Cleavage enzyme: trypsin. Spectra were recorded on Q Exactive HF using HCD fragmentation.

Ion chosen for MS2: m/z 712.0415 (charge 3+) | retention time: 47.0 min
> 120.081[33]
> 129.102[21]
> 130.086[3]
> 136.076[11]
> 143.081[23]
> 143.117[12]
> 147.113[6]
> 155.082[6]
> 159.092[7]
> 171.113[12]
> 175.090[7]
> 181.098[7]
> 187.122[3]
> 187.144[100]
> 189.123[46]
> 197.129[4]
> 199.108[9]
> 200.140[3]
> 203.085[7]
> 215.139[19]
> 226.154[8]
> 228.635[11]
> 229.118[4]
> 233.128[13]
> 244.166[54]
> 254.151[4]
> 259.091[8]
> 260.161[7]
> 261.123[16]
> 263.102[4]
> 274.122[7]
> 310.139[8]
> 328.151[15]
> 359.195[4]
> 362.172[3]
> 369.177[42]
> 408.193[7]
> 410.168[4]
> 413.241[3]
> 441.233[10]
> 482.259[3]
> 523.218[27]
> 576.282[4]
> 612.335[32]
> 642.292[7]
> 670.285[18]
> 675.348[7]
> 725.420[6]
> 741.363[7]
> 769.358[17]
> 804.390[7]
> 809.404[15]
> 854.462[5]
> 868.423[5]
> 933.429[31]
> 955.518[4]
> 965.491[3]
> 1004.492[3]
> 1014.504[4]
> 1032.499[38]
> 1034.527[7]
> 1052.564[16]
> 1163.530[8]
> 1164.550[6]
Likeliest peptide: TIPYFDFVVPTELPGVDPK
Conf.: 0.99
Monoisotopic mass: 2133.1034 Da; Share of listed intensity explained: 57%; Bond coverage: 9 of 18; Neutral mass: 2133.103 Da
Ions assigned:
  147.113 y1
  244.166 y2
  359.195 y3
  612.335 y6
  725.420 y7
  854.462 y8
  955.518 y9
  1052.564 y10
  215.139 b2
  129.102 y1-H2O
  130.086 y1-NH3
  226.154 y2-H2O
  441.233 y4-NH3
  197.129 b2-H2O
  187.144 a2
  254.151 internal-PGV
  310.139 internal-PTE-H2O
  328.151 internal-PTE
  362.172 internal-DFV
  369.177 internal-PGVD
  408.193 internal-PYF
  410.168 internal-FDF
  523.218 internal-PYFD
  670.285 internal-PYFDF
  769.358 internal-PYFDFV
  120.081 immonium F
  136.076 immonium Y